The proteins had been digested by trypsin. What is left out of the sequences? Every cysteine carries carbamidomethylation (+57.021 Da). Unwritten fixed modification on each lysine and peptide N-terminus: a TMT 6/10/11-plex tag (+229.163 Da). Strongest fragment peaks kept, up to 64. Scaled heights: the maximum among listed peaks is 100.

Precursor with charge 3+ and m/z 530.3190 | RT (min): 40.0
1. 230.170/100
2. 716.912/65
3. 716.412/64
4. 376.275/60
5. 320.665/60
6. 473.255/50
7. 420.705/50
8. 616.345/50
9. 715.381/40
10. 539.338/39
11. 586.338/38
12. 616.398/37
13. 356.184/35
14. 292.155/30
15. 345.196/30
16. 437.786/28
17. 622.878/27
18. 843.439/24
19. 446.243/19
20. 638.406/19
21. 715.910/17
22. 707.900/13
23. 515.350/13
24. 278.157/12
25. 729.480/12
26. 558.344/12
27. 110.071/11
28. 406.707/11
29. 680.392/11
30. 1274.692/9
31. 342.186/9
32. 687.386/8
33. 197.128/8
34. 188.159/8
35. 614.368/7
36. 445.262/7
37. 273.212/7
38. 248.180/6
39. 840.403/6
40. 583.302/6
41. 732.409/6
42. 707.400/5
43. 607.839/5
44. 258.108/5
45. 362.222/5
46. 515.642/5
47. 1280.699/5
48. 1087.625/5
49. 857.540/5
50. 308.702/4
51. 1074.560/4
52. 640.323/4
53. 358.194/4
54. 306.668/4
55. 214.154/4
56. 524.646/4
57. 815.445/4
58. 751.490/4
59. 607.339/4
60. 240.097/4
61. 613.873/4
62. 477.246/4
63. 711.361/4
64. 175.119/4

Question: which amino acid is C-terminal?
It is lysine (K).

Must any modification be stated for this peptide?
None to report.

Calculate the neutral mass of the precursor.
1587.935 Da; that is (m/z − 1.00728) times 3.

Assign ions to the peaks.
  376.28 y1
  437.79 y5²⁺
  622.88 y8²⁺
  345.20 b1
  473.26 b2
  586.34 b3
  715.38 b4
  843.44 b5
  607.34 b8²⁺
  515.35 y2-NH3
  616.40 y3-NH3
  308.70 y3-NH3²⁺
  729.48 y4-NH3
  857.54 y5-NH3
  613.87 y8-H2O²⁺
  614.37 y8-NH3²⁺
  445.26 a2
  558.34 a3
  687.39 a4
  815.45 a5
  524.65 p-NH3³⁺
  230.17 intact tag
  607.84 b8²⁺ 13C

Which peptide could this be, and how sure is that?
1. DQLEQITRK 99%
Likely co-fragmented peptide: TDHGAEIVYK (3+), giving b2 446.24, y2 539.34, b3 583.30, y3 638.41, b4 640.32, b5 711.36, y4 751.49, b6 840.40